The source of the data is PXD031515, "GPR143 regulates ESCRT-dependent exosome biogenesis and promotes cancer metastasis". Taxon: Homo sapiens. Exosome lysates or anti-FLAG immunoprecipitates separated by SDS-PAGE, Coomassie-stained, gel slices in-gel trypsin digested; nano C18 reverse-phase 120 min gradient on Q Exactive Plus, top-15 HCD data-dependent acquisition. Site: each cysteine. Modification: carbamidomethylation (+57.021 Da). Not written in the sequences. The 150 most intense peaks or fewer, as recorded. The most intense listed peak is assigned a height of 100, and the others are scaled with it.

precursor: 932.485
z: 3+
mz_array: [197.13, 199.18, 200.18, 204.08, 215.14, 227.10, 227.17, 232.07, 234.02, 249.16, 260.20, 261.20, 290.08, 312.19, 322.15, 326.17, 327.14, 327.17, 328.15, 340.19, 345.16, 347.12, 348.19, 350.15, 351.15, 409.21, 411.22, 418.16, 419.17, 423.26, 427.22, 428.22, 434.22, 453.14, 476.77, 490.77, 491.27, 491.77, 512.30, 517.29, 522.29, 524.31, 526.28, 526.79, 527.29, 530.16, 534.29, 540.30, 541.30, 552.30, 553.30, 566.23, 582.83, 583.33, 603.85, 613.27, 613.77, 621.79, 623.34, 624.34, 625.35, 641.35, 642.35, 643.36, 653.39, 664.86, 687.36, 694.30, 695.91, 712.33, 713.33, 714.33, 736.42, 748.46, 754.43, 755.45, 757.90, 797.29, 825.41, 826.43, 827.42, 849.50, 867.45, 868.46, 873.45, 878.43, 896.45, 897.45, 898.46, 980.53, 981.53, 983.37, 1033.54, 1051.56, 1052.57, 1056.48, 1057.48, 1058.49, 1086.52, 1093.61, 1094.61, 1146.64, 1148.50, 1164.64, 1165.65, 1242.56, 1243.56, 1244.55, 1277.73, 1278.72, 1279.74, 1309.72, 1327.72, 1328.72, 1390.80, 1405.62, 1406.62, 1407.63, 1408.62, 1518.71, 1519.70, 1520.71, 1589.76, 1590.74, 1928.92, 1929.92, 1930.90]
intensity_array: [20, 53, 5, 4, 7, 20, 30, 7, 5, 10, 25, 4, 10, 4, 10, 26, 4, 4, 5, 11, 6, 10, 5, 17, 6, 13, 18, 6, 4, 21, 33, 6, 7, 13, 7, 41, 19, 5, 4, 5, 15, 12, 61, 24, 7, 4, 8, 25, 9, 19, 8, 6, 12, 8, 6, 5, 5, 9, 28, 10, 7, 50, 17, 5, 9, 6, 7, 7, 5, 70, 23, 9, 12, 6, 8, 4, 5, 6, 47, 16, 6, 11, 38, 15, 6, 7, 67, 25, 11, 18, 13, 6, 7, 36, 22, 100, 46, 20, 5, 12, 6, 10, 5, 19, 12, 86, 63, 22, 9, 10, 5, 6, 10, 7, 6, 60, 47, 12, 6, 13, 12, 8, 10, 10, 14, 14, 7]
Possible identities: {"LIPVETLTPEIALYWCALCEYLK": "very strong, 99%"}
Mods: only the fixed ones; Calculated monoisotopic mass: 2794.4325 Da; Matched intensity: 71%; Species: Homo sapiens; Precursor neutral mass: 2794.433 Da; Order not fixed by the main ion series: P3-T6, L7-T8, P9-E10, L22-K23
Interpreted peaks: PV internal (197.13); a2+ (199.18); a2+ isotope (200.18); CA-CO internal (204.08); TL internal (215.14); PE internal (227.10); b2+ (227.17); CA internal (232.07); y2+ (260.20); y2+ isotope (261.20); CE internal (290.08); LTP internal (312.19); YW-CO internal (322.15); PVE internal (326.17); PVE internal isotope (327.17); TPE internal (328.15); PEI internal (340.19); CAL internal (345.16); WC internal (347.12); ALY internal (348.19); YW internal (350.15); YW internal isotope (351.15); PEIA internal (411.22); WCA internal (418.16); y3+ (423.26); PVET internal (427.22); PVET internal isotope (428.22); CEY internal (453.14); PEIAL internal (524.31); y4-H2O+ (534.29); PVETL internal (540.30); PVETL internal isotope (541.30); y4+ (552.30); y4+ isotope (553.30); LCEY internal (566.23); y9-NH3++ (613.27); y9-NH3++ isotope (613.77); y9++ (621.79); PVETLT internal (641.35); PVETLT internal isotope (642.35); PVETLT internal 2nd isotope (643.36); b6+ (653.39); PEIALY internal (687.36); y5+ (712.33); y5+ isotope (713.33); y5+ 2nd isotope (714.33); b7-H2O+ (748.46); y6+ (825.41); y6+ isotope (826.43); y6+ 2nd isotope (827.42); b8-H2O+ (849.50); y7-H2O+ (878.43); y7+ (896.45); y7+ isotope (897.45); y7+ 2nd isotope (898.46); y8+ (1056.48); y8+ isotope (1057.48); y8+ 2nd isotope (1058.49); b10+ (1093.61); b10+ isotope (1094.61); y9+ (1242.56); y9+ isotope (1243.56); y9+ 2nd isotope (1244.55); b12+ (1277.73); b12+ isotope (1278.72); b12+ 2nd isotope (1279.74); b13+ (1390.80); y10+ (1405.62); y10+ isotope (1406.62); y10+ 2nd isotope (1407.63); y10+ 3rd isotope (1408.62); y11+ (1518.71); y11+ isotope (1519.70); y11+ 2nd isotope (1520.71); y12+ (1589.76); y12+ isotope (1590.74); y15+ (1928.92); y15+ isotope (1929.92); y15+ 2nd isotope (1930.90)